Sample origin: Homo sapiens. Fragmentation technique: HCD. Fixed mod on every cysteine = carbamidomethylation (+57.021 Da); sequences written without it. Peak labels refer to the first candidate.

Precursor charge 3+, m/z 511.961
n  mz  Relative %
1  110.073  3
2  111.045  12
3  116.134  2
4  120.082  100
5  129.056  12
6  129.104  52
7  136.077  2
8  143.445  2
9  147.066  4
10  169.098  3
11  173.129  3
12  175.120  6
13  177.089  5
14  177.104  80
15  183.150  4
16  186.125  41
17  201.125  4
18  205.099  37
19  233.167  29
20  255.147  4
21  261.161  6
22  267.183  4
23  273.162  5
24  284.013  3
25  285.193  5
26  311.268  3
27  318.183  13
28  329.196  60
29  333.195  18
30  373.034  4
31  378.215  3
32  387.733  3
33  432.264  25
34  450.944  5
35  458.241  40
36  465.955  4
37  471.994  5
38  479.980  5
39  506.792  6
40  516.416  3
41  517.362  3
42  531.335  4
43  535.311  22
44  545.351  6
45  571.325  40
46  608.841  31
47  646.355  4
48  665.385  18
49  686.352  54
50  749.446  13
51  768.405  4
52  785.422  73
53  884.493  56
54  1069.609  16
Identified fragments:
120.082 → Imm-F
177.104 → a2
205.099 → b2
608.841 → y10(2+)
535.311 → y9(2+)
665.385 → y11(2+)
1069.609 → y9
318.183 → b3
175.120 → y1
110.073 → Imm-H
Top hit: FGLFHFVLADLVR
Reliability: high, 90%
Bond coverage: 4 of 12 | Order taken from the database: F1-G2, H5-V12